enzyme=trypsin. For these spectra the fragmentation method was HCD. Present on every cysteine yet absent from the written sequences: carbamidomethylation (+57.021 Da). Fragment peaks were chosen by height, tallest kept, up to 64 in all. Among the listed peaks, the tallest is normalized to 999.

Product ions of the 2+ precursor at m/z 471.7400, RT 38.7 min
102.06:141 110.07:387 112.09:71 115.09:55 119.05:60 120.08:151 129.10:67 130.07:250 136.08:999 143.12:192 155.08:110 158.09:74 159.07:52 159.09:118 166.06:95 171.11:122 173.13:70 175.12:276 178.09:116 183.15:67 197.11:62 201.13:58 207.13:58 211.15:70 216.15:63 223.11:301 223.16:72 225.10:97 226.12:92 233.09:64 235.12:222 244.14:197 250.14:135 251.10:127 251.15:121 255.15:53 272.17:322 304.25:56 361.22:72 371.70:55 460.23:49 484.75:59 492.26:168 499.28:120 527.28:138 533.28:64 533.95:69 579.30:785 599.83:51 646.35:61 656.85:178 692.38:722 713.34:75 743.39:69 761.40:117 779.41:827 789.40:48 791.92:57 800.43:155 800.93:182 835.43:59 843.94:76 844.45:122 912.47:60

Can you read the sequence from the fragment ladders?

The neutral mass is 941.465 Da for the 2+ precursor at m/z 471.7400.

y ladder (C-terminus first), start = water + proton (19.018):
y1 175.12: +156.10 = R
y3 361.22: +186.10 = a gap consistent with S + V
y4 492.26: +131.04 = M
y5 579.30: +87.04 = S
y6 692.38: +113.08 = L/I
y7 779.41: +87.03 = S
Remaining mass between the last y ion and MH+: 163.06 = Y

These singly charged ions give only part of the sequence: YSLSM<186.10>R. L stands for leucine or isoleucine, which have the same mass.

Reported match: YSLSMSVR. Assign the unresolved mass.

SV accounts for the 186.10 gap (calc. 186.100).
Calculated mass 941.464 Da; observed 941.465 Da.

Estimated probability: 0.90
Fragment annotation:
* 136.08 = Y immonium
* 779.41 = y7
* 579.30 = y5
* 692.38 = y6
* 223.11 = a2
* 175.12 = y1
* 492.26 = y4
* 251.10 = b2
* 761.40 = y7-H2O
* 158.09 = y1-NH3
* 361.22 = y3
* 112.09 = R-NH3 immonium
* 173.13 = internal-SL-CO
* 233.09 = b2-H2O
* 201.13 = internal-SL